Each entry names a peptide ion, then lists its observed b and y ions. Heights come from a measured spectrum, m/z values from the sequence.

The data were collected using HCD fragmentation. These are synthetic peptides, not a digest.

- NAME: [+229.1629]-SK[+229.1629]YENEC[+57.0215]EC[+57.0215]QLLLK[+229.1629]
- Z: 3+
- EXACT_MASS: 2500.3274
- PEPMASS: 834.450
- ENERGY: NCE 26
ProductMz	INTENSITY	ion
317.202	2	b1
337.734	3	b2 2+
376.276	52	y1
419.265	2	b3 2+
483.787	15	b4 2+
489.360	67	y2
502.312	4	y6 2+
540.808	7	b5 2+
602.444	70	y3
605.329	23	b6 2+
646.849	1	y8 2+
674.460	1	b2
685.345	18	b7 2+
715.528	39	y4
749.866	41	b8 2+
829.881	40	b9 2+
843.586	16	y5
893.911	100	b10 2+
950.453	94	b11 2+
966.566	3	b4
1003.617	15	y6
1006.995	59	b12 2+
1063.537	21	b13 2+
1080.609	3	b5
1093.073	2	y13 2+
1132.660	7	y7
1209.652	5	b6
1292.690	7	y8
1369.682	2	b7
1421.733	1	y9
1498.725	5	b8
1535.776	3	y10
1658.755	2	b9

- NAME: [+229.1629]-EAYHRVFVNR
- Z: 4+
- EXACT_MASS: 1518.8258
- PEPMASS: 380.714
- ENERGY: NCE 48
ProductMz	INTENSITY	ion
175.119	34	y1
289.162	18	y2
296.163	2	b5 3+
359.213	100	b1
365.690	2	b4 2+
388.230	11	y3
395.738	3	y6 2+
430.250	40	b2
443.740	4	b5 2+
464.267	3	y7 2+
535.299	8	y4
593.313	16	b3
634.367	9	y5

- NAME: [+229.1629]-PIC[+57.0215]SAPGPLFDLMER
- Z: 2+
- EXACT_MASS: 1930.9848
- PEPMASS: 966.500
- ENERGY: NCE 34
ProductMz	INTENSITY	ion
175.119	49	y1
304.162	5	y2
435.202	6	y3
440.307	43	b2
548.286	100	y4
600.338	26	b3
663.313	9	y5
687.370	38	b4
758.407	86	b5
810.381	6	y6
855.460	4	b6
912.481	20	b7
1020.518	4	y8
1077.540	5	y9
1122.618	5	b9
1174.593	50	y10
1245.630	10	y11
1332.662	10	y12
1384.713	15	b11
1492.692	12	y13
1757.880	5	b14

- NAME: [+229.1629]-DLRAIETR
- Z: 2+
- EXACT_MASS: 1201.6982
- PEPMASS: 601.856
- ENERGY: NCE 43
ProductMz	INTENSITY	ion
175.119	51	y1
276.167	100	y2
343.213	3	b4 2+
345.197	31	b1
373.219	3	y6 2+
405.209	4	y3
429.761	86	y7 2+
458.281	7	b2
464.277	5	b6 2+
514.801	4	b7 2+
518.293	5	y4
589.330	21	y5
614.382	5	b3
685.419	5	b4
745.432	1	y6
798.503	10	b5
858.516	4	y7
927.546	7	b6

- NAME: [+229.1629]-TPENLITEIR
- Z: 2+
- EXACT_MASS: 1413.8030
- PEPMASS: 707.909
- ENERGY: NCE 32
ProductMz	INTENSITY	ion
175.119	27	y1
288.203	65	y2
331.218	72	b1
417.246	2	y3
518.293	4	y4
542.803	4	y9 2+
557.313	9	b3
631.377	4	y5
671.356	14	b4
744.461	3	y6
784.440	21	b5
858.504	12	y7
897.524	17	b6
987.547	4	y8
998.572	9	b7
1084.600	100	y9
1127.615	35	b8
1240.699	9	b9

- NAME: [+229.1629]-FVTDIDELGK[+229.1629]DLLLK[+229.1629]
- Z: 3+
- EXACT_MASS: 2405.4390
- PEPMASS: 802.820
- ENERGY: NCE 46
ProductMz	INTENSITY	ion
376.276	58	y1
377.239	100	b1
476.307	39	b2
489.360	41	y2
577.355	15	b3
602.444	22	y3
622.921	5	y7 2+
679.463	5	y8 2+
692.382	87	b4
715.528	26	y4
743.984	5	y9 2+
788.953	3	b10 2+
801.498	1	y10 2+
805.466	10	b5
830.555	11	y5
846.466	22	b11 2+
858.040	2	y11 2+
903.008	4	b12 2+
920.493	43	b6
1015.611	2	y14 2+
1049.535	23	b7
1162.619	5	b8
1219.641	4	b9
1244.834	3	y7

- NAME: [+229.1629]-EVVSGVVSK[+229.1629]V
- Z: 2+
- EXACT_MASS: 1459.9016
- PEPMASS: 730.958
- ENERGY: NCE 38
ProductMz	INTENSITY	ion
118.086	5	y1
359.213	100	b1
458.281	85	b2
475.344	20	y2
551.855	4	y9 2+
557.350	56	b3
562.376	48	y3
644.382	22	b4
661.445	34	y4
672.419	44	b9 2+
701.403	27	b5
760.513	8	y5
800.472	33	b6
817.534	20	y6
899.540	21	b7
904.567	41	y7
1003.635	30	y8
1102.703	16	y9

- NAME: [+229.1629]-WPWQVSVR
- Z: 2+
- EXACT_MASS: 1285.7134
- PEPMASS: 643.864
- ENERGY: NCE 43
ProductMz	INTENSITY	ion
175.119	80	y1
274.187	13	y2
361.219	15	y3
416.250	84	b1
460.288	14	y4
513.302	7	b2
588.346	16	y5
699.382	25	b3
774.426	15	y6
827.440	26	b4
871.478	100	y7
926.509	5	b5
1013.541	4	b6

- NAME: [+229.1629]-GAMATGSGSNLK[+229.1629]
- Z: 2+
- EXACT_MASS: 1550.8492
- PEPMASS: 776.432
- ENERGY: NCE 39
ProductMz	INTENSITY	ion
287.192	43	b1
358.229	79	b2
376.276	100	y1
489.269	92	b3
489.360	36	y2
560.306	73	b4
603.403	16	y3
661.354	48	b5
690.435	11	y4
718.376	24	b6
747.456	27	y5
805.408	24	b7
834.488	20	y6
862.429	14	b8
891.510	54	y7
949.461	13	b9
992.557	43	y8
1063.504	64	b10
1176.588	27	b11
1194.635	32	y10

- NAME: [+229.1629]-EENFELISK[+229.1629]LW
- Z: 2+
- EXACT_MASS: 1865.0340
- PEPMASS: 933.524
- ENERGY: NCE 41
ProductMz	INTENSITY	ion
205.097	1	y1
359.213	30	b1
488.255	28	b2
602.298	37	b3
675.439	11	y3
749.367	29	b4
762.471	28	y4
774.937	14	b9 2+
831.479	3	b10 2+
875.555	11	y5
878.409	100	b5
988.639	9	y6
991.493	58	b6
1104.578	26	b7
1117.682	4	y7
1191.609	10	b8
1264.750	3	y8
1378.793	2	y9
1507.836	2	y10

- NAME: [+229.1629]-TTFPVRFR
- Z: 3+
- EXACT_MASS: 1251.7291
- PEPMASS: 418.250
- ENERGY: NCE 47
ProductMz	INTENSITY	ion
175.119	68	y1
239.648	3	y3 2+
289.182	1	y4 2+
322.187	37	y2
331.218	100	b1
337.708	23	y5 2+
411.243	8	y6 2+
432.266	90	b2
461.767	4	y7 2+
478.288	2	y3
577.357	2	y4
579.334	23	b3
674.410	9	y5

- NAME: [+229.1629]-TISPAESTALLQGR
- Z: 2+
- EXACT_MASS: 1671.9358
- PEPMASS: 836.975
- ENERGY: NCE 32
ProductMz	INTENSITY	ion
175.119	20	y1
331.218	80	b1
444.302	70	b2
531.334	80	b3
699.424	10	b5
845.484	30	y8
974.527	10	y9
1087.583	20	b9
1142.616	100	y11
1200.667	20	b10
1229.648	80	y12
1313.751	10	b11
1342.733	50	y13

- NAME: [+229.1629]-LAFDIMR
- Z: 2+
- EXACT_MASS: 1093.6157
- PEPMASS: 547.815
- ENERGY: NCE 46
ProductMz	INTENSITY	ion
175.119	81	y1
306.159	11	y2
343.254	31	b1
414.291	34	b2
419.243	60	y3
534.270	4	y4
561.360	17	b3
676.387	100	b4
681.339	3	y5
752.376	9	y6
789.471	3	b5

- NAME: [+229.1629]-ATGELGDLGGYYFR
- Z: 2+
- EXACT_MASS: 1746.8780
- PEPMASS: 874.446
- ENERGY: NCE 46
ProductMz	INTENSITY	ion
175.119	100	y1
301.207	78	b1
322.187	20	y2
402.255	31	b2
459.276	31	b3
485.251	13	y3
588.319	96	b4
648.314	5	y4
701.403	16	b5
705.336	5	y5
758.425	11	b6
762.357	8	y6
873.452	75	b7
875.441	48	y7
986.536	4	b8
990.468	1	y8
1043.557	9	b9
1047.489	3	y9
1100.578	8	b10
1160.573	4	y10